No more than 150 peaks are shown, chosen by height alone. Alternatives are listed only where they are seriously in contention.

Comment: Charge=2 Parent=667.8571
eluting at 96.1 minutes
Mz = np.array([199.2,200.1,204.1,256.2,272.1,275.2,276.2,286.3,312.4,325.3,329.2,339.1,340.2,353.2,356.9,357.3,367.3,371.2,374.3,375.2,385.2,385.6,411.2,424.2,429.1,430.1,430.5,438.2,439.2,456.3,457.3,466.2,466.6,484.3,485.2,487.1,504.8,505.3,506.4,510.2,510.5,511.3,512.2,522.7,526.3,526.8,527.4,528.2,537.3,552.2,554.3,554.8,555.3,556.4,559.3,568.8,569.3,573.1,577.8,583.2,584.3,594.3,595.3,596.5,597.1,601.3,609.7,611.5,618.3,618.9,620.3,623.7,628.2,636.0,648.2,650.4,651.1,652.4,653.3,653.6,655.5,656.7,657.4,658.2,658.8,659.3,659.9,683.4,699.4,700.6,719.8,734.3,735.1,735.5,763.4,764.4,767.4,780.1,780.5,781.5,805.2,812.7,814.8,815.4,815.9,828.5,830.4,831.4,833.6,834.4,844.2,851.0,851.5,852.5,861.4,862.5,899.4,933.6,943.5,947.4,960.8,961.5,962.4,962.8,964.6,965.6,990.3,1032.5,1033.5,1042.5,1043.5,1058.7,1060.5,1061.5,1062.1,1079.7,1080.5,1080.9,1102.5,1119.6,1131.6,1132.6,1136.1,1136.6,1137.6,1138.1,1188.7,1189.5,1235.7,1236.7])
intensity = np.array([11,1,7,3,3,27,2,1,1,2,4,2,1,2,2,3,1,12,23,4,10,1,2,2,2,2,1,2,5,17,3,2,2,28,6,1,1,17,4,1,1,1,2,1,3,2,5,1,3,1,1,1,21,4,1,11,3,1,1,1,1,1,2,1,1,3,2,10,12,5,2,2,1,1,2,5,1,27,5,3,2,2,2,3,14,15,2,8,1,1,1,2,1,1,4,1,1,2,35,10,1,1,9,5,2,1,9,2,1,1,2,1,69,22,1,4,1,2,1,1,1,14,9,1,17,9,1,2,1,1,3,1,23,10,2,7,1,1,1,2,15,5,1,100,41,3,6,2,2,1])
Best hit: VVGDLAQFMVAGK
Reliability: 99%
Modifications: none
Elemental formula: C60H99N15O17S
Monoisotopic mass: 1333.7064 Da
Error: -5.1 ppm
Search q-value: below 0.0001
Protein match: pyruvate carboxylase (AB1Y20_022075, A0AB34JG84)
Neutral mass: 1333.700 Da
Residues the ladder does not order: none
Fragment annotation: y11 at 1136.6; y8 at 851.5; y11 iso1 at 1137.6; y7 at 780.5; b5 at 484.3; y3 at 275.2; y6 at 652.4; y4 at 374.3; b10 at 1060.5; y8 iso1 at 852.5; b6 at 555.3; y9 at 964.6; y5 at 505.3; a5 at 456.3; b11 at 1131.6; precursor-18^2 at 658.8; b9 at 961.5; b4 at 371.2; y12^2 at 618.3; b2 at 199.2; y11^2 at 568.8; b10 iso1 at 1061.5; y7 iso1 at 781.5; y9 iso1 at 965.6; b8 at 830.4; b9 iso1 at 962.4; b7 at 683.4; y10 at 1079.7; y2 at 204.1; b5 iso1 at 485.2; b12 at 1188.7; b11 iso1 at 1132.6; a6 at 527.4; y6 iso1 at 653.3; b6 iso1 at 556.4; y5 iso1 at 506.4; y7-17 at 763.4; y4 iso1 at 375.2; y4-17 at 357.3; b3 at 256.2; b6-18 at 537.3; b8 iso1 at 831.4; y10 iso1 at 1080.5; y7-17 iso1 at 764.4

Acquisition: The sample under study is from Prymnesium parvum. The sample: strain: 12B1; material: lyophilized cell pellet; extract: tryptic peptides (urea/SDS lysate). Proteolysis was carried out with trypsin. Run on Orbitrap Fusion, fragmented with CID. Expect fragment mass errors of up to 0.5 m/z.